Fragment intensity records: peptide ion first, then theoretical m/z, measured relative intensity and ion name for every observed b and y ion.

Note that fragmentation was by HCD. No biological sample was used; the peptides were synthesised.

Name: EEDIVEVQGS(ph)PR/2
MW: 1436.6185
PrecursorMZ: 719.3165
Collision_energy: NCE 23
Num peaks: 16
175.119 8 y1
259.092 17 b2
272.172 29 y2
374.119 28 b3
487.203 45 b4
496.192 41 y4
586.272 31 b5
624.250 34 y5
715.314 24 b6
723.319 59 y6
814.383 21 b7
852.361 100 y7
951.430 99 y8
999.463 9 b9
1064.514 11 y9
1179.541 20 y10

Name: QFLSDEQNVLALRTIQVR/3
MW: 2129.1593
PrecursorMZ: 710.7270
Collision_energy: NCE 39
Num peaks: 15
175.119 88 y1
276.134 14 b2
386.743 6 y6++
389.218 6 b3
402.246 5 y3
535.346 11 y9++
584.880 14 y10++
616.378 9 y5
641.901 18 y11++
705.931 40 y12++
770.452 73 y13++
827.965 30 y14++
871.481 100 y15++
928.023 47 y16++
1001.558 8 y17++

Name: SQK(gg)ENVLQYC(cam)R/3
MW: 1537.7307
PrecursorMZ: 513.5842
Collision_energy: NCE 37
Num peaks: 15
175.119 17 y1
216.098 12 b2
335.150 12 y2
370.181 2 y5++
400.698 1 b6++
458.236 8 b3
498.213 49 y3
587.278 5 b4
626.271 100 y4
701.321 9 b5
739.356 49 y5
800.390 10 b6
838.424 5 y6
952.467 4 y7
1081.510 2 y8

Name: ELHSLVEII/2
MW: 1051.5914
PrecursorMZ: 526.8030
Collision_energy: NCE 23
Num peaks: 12
132.102 40 y1
243.134 2 b2
245.186 22 y2
374.229 3 y3
380.193 2 b3
404.714 15 b7++
461.256 15 b8++
467.225 2 b4
580.309 6 b5
679.377 15 b6
808.420 100 b7
921.504 53 b8

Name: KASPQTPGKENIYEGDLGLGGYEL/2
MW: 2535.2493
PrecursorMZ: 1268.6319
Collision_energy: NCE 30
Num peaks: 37
200.139 9 b2
261.145 10 y2
287.171 32 b3
384.224 3 b4
424.208 6 y3
481.229 3 y4
512.283 27 b5
538.251 17 y5
613.330 100 b6
651.335 21 y6
708.356 42 y7
710.383 3 b7
767.405 4 b8
772.391 4 b14++
800.902 5 b15++
821.440 41 y8
858.415 28 b16++
895.500 13 b9
914.957 16 b17++
936.467 3 y9
943.468 36 b18++
962.470 3 y18++
993.489 15 y10
1000.010 55 b19++
1024.542 12 b10
1028.521 23 b20++
1057.032 30 b21++
1122.531 9 y11
1125.550 19 y21++
1138.585 53 b11
1169.066 7 y22++
1203.085 45 b23++
1204.584 7 y23++
1251.669 28 b12
1285.595 10 y12
1414.733 11 b13
1543.775 6 b14

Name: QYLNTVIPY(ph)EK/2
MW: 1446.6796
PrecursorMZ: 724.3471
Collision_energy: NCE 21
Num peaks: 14
292.129 11 b2
405.213 8 b3
519.185 2 y3
519.256 3 b4
522.244 2 y8++
616.238 100 y4
620.304 3 b5
719.372 10 b6
729.322 35 y5
828.390 11 y6
832.456 16 b7
929.438 8 y7
1043.481 10 y8
1156.565 8 y9

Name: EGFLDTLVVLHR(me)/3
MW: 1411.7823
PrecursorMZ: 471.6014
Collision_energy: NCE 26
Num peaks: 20
187.071 4 b2
189.135 9 y1
220.142 3 y3++
269.677 7 y4++
319.211 13 y5++
326.194 19 y2
334.140 4 b3
375.753 19 y6++
426.277 31 y7++
439.278 37 y3
483.790 100 y8++
538.346 68 y4
540.332 50 y9++
613.866 9 y10++
637.414 48 y5
642.377 6 y11++
750.498 10 y6
776.383 2 b7
851.546 4 y7
966.573 6 y8

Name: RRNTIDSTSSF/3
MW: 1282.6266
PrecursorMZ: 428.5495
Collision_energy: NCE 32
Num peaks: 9
166.086 74 y1
253.118 18 y2
264.654 3 b4++
321.196 3 b5++
378.709 100 b6++
422.225 18 b7++
472.749 21 b8++
516.265 26 b9++
559.781 13 b10++

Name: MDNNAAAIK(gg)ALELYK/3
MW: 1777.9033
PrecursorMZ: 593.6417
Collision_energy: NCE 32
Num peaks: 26
147.113 28 y1
247.075 20 b2
310.176 32 y2
361.118 5 b3
423.260 20 y3
475.161 11 b4
489.785 25 y7++
546.198 15 b5
546.327 22 y8++
552.303 30 y4
581.845 7 y9++
617.235 9 b6
617.364 4 y10++
652.882 4 y11++
665.387 39 y5
688.272 14 b7
709.904 4 y12++
736.424 100 y6
766.925 2 y13++
801.356 3 b8
824.439 9 y14++
978.562 65 y7
1091.646 23 y8
1162.683 29 y9
1233.720 21 y10
1304.757 6 y11

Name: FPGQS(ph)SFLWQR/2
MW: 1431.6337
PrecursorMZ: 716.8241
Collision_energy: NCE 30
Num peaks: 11
175.119 20 y1
245.128 15 b2
303.178 19 y2
430.208 8 b4
489.257 31 y3
602.341 15 y4
643.290 100 y10++
749.409 18 y5
836.441 27 y6
1003.440 13 y7
1188.520 22 y9

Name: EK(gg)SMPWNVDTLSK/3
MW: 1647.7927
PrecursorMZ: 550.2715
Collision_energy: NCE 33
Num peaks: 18
147.113 25 y1
234.145 39 y2
331.690 5 y6++
347.229 15 y3
372.188 19 b2
437.200 6 b6++
448.277 33 y4
459.220 6 b3
530.277 15 y9++
563.304 88 y5
590.260 32 b4
662.372 69 y6
687.313 17 b5
760.382 8 y12++
776.415 100 y7
873.392 12 b6
962.494 17 y8
987.435 7 b7

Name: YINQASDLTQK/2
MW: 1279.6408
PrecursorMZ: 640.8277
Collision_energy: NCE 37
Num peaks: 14
147.113 20 y1
275.171 35 y2
277.155 56 b2
376.219 69 y3
391.198 17 b3
489.303 46 y4
519.256 4 b4
590.293 4 b5
604.330 29 y5
691.362 85 y6
762.399 100 y7
890.458 20 y8
1004.501 91 y9
1117.585 6 y10

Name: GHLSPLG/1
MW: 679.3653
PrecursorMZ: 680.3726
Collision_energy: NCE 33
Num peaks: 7
189.123 3 y2
195.088 100 b2
286.176 29 y3
308.172 81 b3
373.208 17 y4
395.204 67 b4
605.341 5 b6

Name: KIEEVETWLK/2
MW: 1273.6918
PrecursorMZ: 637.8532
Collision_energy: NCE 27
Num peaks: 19
147.113 40 y1
242.186 27 b2
260.197 25 y2
371.229 11 b3
446.276 11 y3
500.271 8 b4
508.258 2 b8++
547.324 22 y4
573.806 2 y9++
599.340 8 b5
676.366 19 y5
728.383 8 b6
775.435 17 y6
829.430 13 b7
904.477 24 y7
1015.509 27 b8
1033.520 100 y8
1128.594 17 b9
1146.604 52 y9